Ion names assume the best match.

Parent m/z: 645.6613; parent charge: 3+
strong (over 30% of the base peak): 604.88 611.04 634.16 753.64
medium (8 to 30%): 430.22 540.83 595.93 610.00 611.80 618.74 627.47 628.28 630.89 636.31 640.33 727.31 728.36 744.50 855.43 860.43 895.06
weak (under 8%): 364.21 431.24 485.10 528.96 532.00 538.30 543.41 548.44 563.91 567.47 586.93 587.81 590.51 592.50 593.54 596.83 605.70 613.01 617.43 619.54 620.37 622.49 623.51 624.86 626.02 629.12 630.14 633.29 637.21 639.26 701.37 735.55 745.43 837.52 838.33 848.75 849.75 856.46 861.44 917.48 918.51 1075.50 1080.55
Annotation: y4 at 430.22, y4 M+1 at 431.24, y10^2 at 538.30, b10^2 at 540.83, y5 at 543.41, b11-H2O^2 at 595.93, b11^2 at 604.88, y6 at 640.33, y7 at 727.31, y7 M+1 at 728.36, b14-H2O^2 at 744.50, b14^2 at 753.64, y8 at 855.43, y8 M+1 at 856.46, b8 at 860.43, b8 M+1 at 861.44, b17^2 or y17-H2O^2 at 895.06, b9 at 917.48, b9 M+1 at 918.51, y10 at 1075.50, b10 at 1080.55
Top hit: KELDTSSVGYQSPLPADK
ID confidence: 0.99
PTMs: none | Precursor neutral mass: 1933.962 Da | Stretches of unproven order: K1-V8, P15-K18

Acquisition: Protease: trypsin. The experiment used CID for fragmentation. Fragment masses are of low resolution, good to about 0.5 m/z.